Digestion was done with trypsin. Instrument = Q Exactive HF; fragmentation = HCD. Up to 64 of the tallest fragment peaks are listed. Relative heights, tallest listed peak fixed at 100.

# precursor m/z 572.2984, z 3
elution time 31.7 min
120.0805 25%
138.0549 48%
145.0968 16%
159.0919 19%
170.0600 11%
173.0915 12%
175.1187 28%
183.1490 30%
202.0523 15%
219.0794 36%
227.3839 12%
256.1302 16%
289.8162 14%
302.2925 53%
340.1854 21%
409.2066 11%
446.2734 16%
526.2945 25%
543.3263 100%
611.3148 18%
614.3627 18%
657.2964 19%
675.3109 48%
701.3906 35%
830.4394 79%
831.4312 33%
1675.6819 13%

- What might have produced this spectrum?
  AM[+15.9949]IGATNPLESAPGTIR
Confidence: 0.99

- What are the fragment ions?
  145.10 → int(AT-CO)
173.09 → int(AT)
175.12 → y1
219.08 → b2
256.13 → int(SAP)
340.19 → int(PLE)
446.27 → y4
526.29 → y5-NH3
543.33 → y5
611.31 → b7-CH4SO
614.36 → y6
657.30 → b7-H2O
675.31 → b7
701.39 → y7
830.44 → y8

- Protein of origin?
  Nucleoside diphosphate kinase (G6F51_004413, A0A9P7BPE9, Rhizopus oryzae), residues 160 to 176.

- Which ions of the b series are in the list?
  b2 and b7.